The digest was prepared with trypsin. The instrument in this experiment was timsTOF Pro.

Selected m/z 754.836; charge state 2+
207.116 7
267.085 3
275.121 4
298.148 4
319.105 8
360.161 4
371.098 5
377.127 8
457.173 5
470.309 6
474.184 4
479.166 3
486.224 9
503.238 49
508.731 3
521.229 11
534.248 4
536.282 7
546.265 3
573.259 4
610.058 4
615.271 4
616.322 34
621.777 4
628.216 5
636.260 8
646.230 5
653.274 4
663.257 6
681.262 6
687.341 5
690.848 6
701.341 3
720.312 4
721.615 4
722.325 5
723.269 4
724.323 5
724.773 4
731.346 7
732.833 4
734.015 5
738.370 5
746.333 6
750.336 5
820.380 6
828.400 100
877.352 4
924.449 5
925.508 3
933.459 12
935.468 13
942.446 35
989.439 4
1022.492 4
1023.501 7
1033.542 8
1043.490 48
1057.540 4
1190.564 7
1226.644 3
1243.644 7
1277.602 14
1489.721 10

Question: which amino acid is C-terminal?
R, that is, arginine.

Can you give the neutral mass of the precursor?
Take the m/z, subtract 1.00728, multiply what remains by 2, and you get 1507.657 Da.

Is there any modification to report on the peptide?
The answer is yes: carbamidomethylation on C2 and carbamidomethylation on C12.

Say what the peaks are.
503.238 -> y4, 616.322 -> y5, 731.346 -> y6, 828.400 -> y7, 942.446 -> y8, 1043.490 -> y9, 1190.564 -> y10, 1277.602 -> y11, 319.105 -> b3, 681.262 -> b6, 663.257 -> b6-H2O

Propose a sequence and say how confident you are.
* AC[Carbamidomethyl]SFTNPDLPAC[Carbamidomethyl]R, probability 0.99

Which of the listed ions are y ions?
y4, y5, y6, y7, y8, y9, y10 and y11.

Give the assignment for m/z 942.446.
At m/z 942.446: y8, corresponding to the last 8 residues (NPDLPACR), charge 1+.

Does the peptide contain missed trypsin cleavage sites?
The peptide contains none.

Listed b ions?
b3 and b6.